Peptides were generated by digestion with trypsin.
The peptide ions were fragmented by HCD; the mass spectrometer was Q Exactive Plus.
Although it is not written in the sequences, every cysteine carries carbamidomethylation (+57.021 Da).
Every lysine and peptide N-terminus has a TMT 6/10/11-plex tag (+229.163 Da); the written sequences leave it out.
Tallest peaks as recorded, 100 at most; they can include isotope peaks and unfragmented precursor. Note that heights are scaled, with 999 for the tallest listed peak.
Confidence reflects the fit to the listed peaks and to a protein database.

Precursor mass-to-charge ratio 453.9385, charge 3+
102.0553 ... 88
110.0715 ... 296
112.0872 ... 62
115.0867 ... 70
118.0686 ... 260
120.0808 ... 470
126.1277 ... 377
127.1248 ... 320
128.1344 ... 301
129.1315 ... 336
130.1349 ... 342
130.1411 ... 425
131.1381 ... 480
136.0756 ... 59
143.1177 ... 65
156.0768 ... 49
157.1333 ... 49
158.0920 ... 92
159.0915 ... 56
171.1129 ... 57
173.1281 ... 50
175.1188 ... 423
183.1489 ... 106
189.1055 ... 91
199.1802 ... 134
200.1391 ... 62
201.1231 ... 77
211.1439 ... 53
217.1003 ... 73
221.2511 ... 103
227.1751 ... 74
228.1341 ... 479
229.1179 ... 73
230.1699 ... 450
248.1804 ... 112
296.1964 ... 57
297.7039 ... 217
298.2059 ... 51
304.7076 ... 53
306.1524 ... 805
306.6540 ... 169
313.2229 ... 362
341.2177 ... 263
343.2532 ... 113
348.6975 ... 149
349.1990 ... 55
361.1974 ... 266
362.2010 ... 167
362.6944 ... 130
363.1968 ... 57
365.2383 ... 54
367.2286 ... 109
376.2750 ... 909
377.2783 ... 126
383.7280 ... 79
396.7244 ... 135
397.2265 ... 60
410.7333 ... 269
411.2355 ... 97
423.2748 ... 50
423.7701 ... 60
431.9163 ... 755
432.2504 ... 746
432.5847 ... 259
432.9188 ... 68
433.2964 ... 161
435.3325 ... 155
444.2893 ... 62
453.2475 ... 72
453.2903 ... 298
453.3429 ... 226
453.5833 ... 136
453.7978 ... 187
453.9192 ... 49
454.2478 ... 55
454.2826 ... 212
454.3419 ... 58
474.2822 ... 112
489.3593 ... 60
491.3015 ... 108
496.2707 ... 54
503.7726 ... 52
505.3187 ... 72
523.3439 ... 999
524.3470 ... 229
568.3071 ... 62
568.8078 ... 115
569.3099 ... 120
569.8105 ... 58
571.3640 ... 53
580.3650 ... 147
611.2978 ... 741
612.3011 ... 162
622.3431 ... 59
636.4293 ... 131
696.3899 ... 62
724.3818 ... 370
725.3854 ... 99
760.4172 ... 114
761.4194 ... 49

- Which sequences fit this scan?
  HEDLIFK (98%)

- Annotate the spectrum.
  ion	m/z
y1	376.2750
y2	523.3439
y3	636.4293
b1	367.2286
b2	496.2707
b3	611.2978
b3++	306.1524
b4	724.3818
b4++	362.6944
y5-H2O++	423.7701
a4	696.3899
E immonium	102.0553
H immonium	110.0715
F immonium	120.0808
whole tag	230.1699
tag reporter	126.1277
tag reporter	127.1248
tag reporter	128.1344
tag reporter	129.1315
tag reporter	130.1349
tag reporter	130.1411
tag reporter	131.1381
b3++ isotope	306.6540
b4++ isotope	363.1968
y1 isotope	377.2783
y2 isotope	524.3470
b3 isotope	612.3011
b4 isotope	725.3854